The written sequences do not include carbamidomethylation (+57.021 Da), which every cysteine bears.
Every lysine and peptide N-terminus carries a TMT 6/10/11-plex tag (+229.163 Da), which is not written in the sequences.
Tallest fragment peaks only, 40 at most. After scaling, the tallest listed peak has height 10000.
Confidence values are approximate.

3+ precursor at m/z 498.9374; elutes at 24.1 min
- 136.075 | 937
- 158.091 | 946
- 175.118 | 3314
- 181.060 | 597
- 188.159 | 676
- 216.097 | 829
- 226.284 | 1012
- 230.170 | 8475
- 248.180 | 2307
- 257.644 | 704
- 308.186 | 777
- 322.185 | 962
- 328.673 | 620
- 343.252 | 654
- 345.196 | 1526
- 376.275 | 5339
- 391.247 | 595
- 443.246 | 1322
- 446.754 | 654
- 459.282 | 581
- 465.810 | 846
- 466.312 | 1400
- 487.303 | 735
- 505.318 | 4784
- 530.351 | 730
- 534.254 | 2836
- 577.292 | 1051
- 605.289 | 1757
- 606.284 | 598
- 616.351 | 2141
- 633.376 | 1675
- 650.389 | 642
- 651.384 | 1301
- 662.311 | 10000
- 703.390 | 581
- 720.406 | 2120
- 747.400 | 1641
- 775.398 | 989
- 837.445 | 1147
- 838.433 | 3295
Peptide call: GSCAGLSQEK - 99%
Modifications: only the fixed ones
Formula: C56[13C]8H109N15[15N]2O21S
Theoretical neutral mass: 1493.7914 Da
Mass error: -0.7 ppm
Bonds covered: 7 of 9
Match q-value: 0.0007
Protein match: Zinc finger protein 217 (ZNF217, O75362)
Stretches of unproven order: G1-C3
Matched peaks: 376.275 = y1, 505.318 = y2, 633.376 = y3, 720.406 = y4, 534.254 = b3, 605.289 = b4, 662.311 = b5, 775.398 = b6, 487.303 = y2-H2O, 616.351 = y3-NH3, 308.186 = y3-H2O++, 577.292 = a4, 747.400 = a6, 216.097 = int(SQ), 230.170 = tag ion

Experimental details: The sample analysed here came from Homo sapiens. Recorded for this sample: strain: SaOS-2; material: osteosarcoma cells; tmt mix: MST4 overexpression and empty vector control, three replicates each. Digestion: trypsin. Instrument used: Orbitrap Fusion. Fragmentation used: HCD.